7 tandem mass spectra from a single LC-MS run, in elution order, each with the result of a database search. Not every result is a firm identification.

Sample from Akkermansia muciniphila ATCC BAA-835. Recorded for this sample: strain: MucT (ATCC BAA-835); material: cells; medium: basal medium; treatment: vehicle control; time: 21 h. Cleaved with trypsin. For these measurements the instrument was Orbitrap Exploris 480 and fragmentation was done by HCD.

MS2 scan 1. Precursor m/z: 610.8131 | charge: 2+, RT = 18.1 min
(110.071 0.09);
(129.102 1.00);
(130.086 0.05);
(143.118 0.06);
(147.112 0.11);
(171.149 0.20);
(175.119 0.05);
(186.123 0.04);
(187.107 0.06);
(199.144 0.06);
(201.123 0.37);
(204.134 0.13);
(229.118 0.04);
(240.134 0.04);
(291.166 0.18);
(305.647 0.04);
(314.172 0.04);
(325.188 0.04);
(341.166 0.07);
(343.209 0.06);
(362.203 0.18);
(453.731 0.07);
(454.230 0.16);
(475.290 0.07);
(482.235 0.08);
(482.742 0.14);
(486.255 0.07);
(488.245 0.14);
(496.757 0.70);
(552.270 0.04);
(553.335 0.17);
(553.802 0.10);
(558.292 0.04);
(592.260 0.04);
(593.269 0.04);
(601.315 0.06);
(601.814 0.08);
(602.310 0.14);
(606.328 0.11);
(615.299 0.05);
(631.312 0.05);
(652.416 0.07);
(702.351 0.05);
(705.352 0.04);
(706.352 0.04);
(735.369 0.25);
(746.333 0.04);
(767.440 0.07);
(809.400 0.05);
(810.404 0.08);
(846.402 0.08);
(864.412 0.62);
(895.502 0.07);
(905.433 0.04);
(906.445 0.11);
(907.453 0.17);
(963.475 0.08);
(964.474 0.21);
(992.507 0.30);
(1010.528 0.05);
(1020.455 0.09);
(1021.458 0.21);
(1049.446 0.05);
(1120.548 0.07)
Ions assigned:
* 147.112 = y1+
* 204.134 = y2+
* 291.166 = y3+
* 362.203 = y4+
* 475.290 = y5+
* 606.328 = y6+
* 735.369 = y7+
* 864.412 = y8+
* 992.507 = y9+
* 496.757 = y9++
* 229.118 = b2+
* 486.255 = b4+
* 615.299 = b5+
* 746.333 = b6+
* 129.102 = y1-H2O+
* 130.086 = y1-NH3+
* 186.123 = y2-H2O+
* 187.107 = y2-NH3+
* 846.402 = y8-H2O+
* 488.245 = y9-NH3++
* 201.123 = a2+
* 601.814 = precursor-H2O++
Candidate sequences:
- DIKEEMIASGK - 99%
Precursor mass error: -0.2 ppm
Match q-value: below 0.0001
Protein: Type II secretion system protein E (Amuc_1585, B2ULL8)
Neutral mass: 1219.612 Da
Looks chimeric with: NPDQDVPIPAR, 2+, precursor 611.31. Ions: y1+ 175.119, y3+ 343.209, y6+ 652.416, y7+ 767.440, y8+ 895.502, y9+ 1010.528

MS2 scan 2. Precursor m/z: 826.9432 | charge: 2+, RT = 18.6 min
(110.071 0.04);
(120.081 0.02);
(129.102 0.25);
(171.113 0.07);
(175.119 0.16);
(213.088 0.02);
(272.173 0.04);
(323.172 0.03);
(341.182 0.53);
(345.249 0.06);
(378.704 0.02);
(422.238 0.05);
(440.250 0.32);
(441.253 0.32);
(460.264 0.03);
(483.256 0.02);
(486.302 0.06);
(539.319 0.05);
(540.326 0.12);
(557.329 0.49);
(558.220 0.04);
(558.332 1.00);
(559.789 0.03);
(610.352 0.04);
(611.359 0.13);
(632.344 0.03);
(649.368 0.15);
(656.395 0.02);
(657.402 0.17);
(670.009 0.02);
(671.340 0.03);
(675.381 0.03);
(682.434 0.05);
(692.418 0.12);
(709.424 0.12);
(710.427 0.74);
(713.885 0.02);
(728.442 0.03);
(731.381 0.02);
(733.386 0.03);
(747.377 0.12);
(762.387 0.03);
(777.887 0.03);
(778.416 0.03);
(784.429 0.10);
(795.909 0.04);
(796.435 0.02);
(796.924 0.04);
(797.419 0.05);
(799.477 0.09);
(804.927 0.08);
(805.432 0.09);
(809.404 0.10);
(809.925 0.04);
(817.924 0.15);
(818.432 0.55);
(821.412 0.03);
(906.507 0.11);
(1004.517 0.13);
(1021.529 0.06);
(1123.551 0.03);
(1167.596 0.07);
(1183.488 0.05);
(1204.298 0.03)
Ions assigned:
* 175.119 = y1+
* 486.302 = y4+
* 649.368 = y5+
* 778.416 = y6+
* 906.507 = y7+
* 1021.529 = y8+
* 171.113 = b2+
* 632.344 = b6+
* 747.377 = b7+
* 1004.517 = b9+
* 1167.596 = b10+
* 733.386 = y12-NH3++
* 731.381 = b13-NH3++
* 817.924 = precursor-H2O++
* 818.432 = precursor-NH3++
* 120.081 = imm(F)
Candidate sequences:
- IGGFTRDKEYPLTR - 99%
Precursor mass error: +2.2 ppm
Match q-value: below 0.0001
Protein: DNA topoisomerase (ATP-hydrolyzing) (Amuc_0128, B2ULS8)
Neutral mass: 1651.872 Da

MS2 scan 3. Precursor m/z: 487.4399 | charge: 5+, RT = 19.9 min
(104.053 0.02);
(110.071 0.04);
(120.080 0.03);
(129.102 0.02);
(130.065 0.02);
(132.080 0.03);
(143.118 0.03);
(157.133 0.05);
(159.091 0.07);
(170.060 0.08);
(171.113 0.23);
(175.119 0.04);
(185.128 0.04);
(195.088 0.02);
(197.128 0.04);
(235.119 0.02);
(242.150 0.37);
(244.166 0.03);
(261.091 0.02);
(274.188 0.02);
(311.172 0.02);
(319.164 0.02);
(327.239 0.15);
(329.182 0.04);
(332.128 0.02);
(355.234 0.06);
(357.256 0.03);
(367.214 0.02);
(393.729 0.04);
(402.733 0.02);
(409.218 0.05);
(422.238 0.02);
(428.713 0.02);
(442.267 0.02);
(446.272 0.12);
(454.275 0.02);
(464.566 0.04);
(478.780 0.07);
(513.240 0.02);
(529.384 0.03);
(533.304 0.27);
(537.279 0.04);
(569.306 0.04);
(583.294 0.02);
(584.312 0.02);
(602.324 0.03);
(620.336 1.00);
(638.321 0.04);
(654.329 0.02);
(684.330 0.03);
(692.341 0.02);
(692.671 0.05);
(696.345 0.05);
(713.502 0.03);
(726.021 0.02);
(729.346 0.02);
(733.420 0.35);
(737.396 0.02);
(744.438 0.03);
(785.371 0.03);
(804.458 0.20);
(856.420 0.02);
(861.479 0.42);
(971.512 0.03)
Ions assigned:
* 175.119 = y1+
* 409.218 = y3+
* 537.279 = y4+
* 638.321 = y5+
* 737.396 = y6+
* 971.512 = y8+
* 583.294 = y10++
* 696.345 = y12++
* 464.566 = y12+++
* 692.341 = y18+++
* 726.021 = y19+++
* 513.240 = b9-NH3++
* 110.071 = imm(H)
* 120.080 = imm(F)
* 159.091 = imm(W)
* 692.671 = y18+++ iso1
Candidate sequences:
- WATDSRPIDPEGHPHVTQFSR - 90%
Precursor mass error: +0.4 ppm
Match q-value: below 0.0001
Protein: Queuine tRNA-ribosyltransferase (tgt, B2UMR2)
Neutral mass: 2432.163 Da
Looks chimeric with: LGALSSGLTR, 2+, precursor 487.78. Ions: b2+ 171.113, b3+ 242.150, b4+ 355.234, b5+ 442.267, y4+ 446.272, y5+ 533.304, y6+ 620.336, y7+ 733.420, y8+ 804.458, y9+ 861.479

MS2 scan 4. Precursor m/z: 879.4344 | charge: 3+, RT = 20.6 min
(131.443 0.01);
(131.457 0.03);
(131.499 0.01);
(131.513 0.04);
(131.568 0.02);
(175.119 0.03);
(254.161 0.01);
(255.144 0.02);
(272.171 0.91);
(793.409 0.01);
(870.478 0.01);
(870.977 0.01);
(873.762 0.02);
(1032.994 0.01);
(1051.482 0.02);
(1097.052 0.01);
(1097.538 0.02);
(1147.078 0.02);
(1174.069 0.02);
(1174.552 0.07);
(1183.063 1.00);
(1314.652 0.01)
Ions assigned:
* 175.119 = y1+
* 272.171 = y2+
* 793.409 = y13++
* 1051.482 = b9+
* 1032.994 = b17++
* 1183.063 = b20++
* 254.161 = y2-H2O+
* 255.144 = y2-NH3+
* 1174.552 = b20-NH3++
* 873.762 = precursor-NH3+++
Candidate sequences:
- HALAEEERDLLERQNMEKGDPR - 60%
Neutral mass: 2635.281 Da

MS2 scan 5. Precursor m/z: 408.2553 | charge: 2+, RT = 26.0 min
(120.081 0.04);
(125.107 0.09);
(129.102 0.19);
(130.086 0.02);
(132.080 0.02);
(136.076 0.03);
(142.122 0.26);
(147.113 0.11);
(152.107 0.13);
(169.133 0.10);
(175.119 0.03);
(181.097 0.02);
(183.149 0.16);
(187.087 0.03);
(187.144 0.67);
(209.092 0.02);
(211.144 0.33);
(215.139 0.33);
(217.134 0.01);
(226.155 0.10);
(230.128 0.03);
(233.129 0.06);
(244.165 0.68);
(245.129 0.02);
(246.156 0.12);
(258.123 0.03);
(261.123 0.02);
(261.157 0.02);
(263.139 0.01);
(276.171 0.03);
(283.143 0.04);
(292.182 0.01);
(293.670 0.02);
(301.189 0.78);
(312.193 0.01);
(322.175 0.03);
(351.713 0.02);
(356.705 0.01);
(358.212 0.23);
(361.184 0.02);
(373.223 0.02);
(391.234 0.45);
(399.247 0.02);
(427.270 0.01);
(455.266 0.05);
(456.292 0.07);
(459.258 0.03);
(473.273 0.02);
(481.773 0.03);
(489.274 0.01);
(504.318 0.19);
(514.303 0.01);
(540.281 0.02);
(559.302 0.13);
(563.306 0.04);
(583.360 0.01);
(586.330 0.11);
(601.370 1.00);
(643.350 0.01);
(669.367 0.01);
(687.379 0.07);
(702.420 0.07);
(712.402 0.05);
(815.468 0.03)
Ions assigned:
* 147.113 = y1+
* 244.165 = y2+
* 391.234 = y3+
* 504.318 = y4+
* 601.370 = y5+
* 301.189 = y5++
* 702.420 = y6+
* 351.713 = y6++
* 215.139 = b2+
* 312.193 = b3+
* 129.102 = y1-H2O+
* 130.086 = y1-NH3+
* 226.155 = y2-H2O+
* 373.223 = y3-H2O+
* 187.144 = a2+
* 399.247 = precursor-H2O++
* 183.149 = internal PL-CO
* 211.144 = internal PL
* 217.134 = internal FP-CO
* 245.129 = internal FP
* 358.212 = internal PLF
* 455.266 = internal PLFP
* 459.258 = internal TPLF
* 120.081 = imm(F)
Candidate sequences:
- LTPLFPK - 99%
Precursor mass error: +0.9 ppm
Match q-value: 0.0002
Protein: Transcription termination factor Rho (rho, B2UR37)
Neutral mass: 814.496 Da

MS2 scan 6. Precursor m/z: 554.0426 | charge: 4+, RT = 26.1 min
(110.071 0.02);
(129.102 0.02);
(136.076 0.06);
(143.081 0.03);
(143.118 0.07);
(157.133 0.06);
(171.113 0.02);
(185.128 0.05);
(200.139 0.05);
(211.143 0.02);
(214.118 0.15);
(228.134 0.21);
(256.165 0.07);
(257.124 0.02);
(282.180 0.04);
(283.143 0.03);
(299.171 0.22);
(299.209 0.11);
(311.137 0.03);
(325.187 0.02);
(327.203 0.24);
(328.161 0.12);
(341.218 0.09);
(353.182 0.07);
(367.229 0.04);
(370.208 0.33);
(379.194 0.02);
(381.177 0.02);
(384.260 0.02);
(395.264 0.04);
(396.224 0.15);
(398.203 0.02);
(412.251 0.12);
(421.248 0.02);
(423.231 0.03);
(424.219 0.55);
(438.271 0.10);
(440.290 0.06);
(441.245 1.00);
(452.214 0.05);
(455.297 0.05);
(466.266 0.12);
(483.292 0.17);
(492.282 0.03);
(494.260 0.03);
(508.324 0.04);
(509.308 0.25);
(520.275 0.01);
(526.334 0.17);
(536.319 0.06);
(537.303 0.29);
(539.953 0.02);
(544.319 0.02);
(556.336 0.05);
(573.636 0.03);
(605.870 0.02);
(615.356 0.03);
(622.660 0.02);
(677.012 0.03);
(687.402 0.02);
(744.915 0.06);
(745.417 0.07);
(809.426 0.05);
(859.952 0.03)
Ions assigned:
* 544.319 = y5+
* 615.356 = y6+
* 809.426 = y15++
* 539.953 = y15+++
* 859.952 = y16++
* 573.636 = y16+++
* 622.660 = y17+++
* 677.012 = y18+++
* 185.128 = b2+
* 157.133 = a2+
* 110.071 = imm(H)
* 136.076 = imm(Y)
Candidate sequences:
- ALYFTPDRIPEGTHAGQLAR - 90%
Precursor mass error: +1.1 ppm
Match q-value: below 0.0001
Protein: Membrane-fusion protein-like protein (Amuc_1060, B2UR01)
Neutral mass: 2212.141 Da

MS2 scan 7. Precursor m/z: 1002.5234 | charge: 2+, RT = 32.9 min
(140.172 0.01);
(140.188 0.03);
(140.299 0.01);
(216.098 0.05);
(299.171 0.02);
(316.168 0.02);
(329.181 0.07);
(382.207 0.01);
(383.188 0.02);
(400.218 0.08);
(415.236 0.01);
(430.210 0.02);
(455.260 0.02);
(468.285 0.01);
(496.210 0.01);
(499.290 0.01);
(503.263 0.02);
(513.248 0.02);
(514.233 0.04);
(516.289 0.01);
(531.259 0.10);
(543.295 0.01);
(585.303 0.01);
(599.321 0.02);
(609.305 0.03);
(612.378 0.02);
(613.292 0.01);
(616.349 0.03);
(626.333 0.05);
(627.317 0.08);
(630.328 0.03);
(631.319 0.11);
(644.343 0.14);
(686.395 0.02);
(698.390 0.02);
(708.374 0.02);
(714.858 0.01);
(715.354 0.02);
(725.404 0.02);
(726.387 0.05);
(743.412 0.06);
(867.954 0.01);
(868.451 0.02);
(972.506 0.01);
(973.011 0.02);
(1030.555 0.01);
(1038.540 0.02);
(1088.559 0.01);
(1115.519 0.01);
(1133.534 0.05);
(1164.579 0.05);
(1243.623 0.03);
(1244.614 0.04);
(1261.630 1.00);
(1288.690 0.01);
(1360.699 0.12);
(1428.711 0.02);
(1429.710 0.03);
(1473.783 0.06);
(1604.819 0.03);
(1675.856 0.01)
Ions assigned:
* 1164.579 = y10+
* 1261.630 = y11+
* 631.319 = y11++
* 1360.699 = y12+
* 1473.783 = y13+
* 1604.819 = y14+
* 1675.856 = y15+
* 216.098 = b2+
* 329.181 = b3+
* 400.218 = b4+
* 531.259 = b5+
* 644.343 = b6+
* 743.412 = b7+
* 316.168 = y2-NH3+
* 1243.623 = y11-H2O+
* 1244.614 = y11-NH3+
* 382.207 = b4-H2O+
* 383.188 = b4-NH3+
* 513.248 = b5-H2O+
* 514.233 = b5-NH3+
* 626.333 = b6-H2O+
* 627.317 = b6-NH3+
* 725.404 = b7-H2O+
* 726.387 = b7-NH3+
* 503.263 = a5+
* 616.349 = a6+
* 299.171 = internal NLA
* 415.236 = internal AMLV
* 430.210 = internal NLAM
Candidate sequences:
- TNLAMLVPPASYREAGWK - 90%
Precursor mass error: +1.2 ppm
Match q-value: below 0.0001
Protein: Phosphoenolpyruvate carboxykinase [GTP] (pckG, B2URF0)
Neutral mass: 2003.032 Da